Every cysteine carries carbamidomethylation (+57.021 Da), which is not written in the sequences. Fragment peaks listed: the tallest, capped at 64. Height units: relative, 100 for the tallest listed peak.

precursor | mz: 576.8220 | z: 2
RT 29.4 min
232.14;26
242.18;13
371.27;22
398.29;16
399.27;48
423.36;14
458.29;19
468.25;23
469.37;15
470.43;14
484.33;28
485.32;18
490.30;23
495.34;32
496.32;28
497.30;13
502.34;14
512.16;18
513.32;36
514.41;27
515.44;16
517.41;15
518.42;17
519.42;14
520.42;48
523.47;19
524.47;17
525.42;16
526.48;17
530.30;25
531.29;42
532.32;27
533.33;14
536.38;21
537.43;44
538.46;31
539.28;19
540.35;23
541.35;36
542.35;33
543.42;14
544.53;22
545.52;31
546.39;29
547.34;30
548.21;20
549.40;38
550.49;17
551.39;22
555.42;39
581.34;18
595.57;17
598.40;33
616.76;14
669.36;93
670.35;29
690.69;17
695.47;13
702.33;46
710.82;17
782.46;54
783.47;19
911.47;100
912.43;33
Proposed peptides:
  LKELNPPEGR - 99%
Elemental formula: C50H85N15O16
Calculated monoisotopic mass: 1151.6299 Da
Error: -0.4 ppm
Cleavages seen: 7 of 9
Protein match: Retrotransposon hot spot (RHS) protein (TCDM_13059, V5AP89)
Location: 477-486
Protein's organism: Trypanosoma cruzi
Observed mass: 1151.629 Da
Interpreted peaks: y8 911.47, y6 669.36, y7 782.46, y9++ 520.42, y5 555.42, y8 M+1 912.43, b5 598.40, y6 M+1 670.35, b4 484.33, y2 232.14, b3 371.27, y7 M+1 783.47, y4 458.29, b5-NH3 581.34, b2 242.18, b6 695.47

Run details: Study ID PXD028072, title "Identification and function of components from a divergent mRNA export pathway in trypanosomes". Origin (species): Trypanosoma cruzi Dm28c. Recorded for this sample: strain: Dm28c; genotype: wild type. Proteolytic enzyme: trypsin. The data come from LTQ Orbitrap XL ETD. Fragment m/z values are accurate only to about 0.5.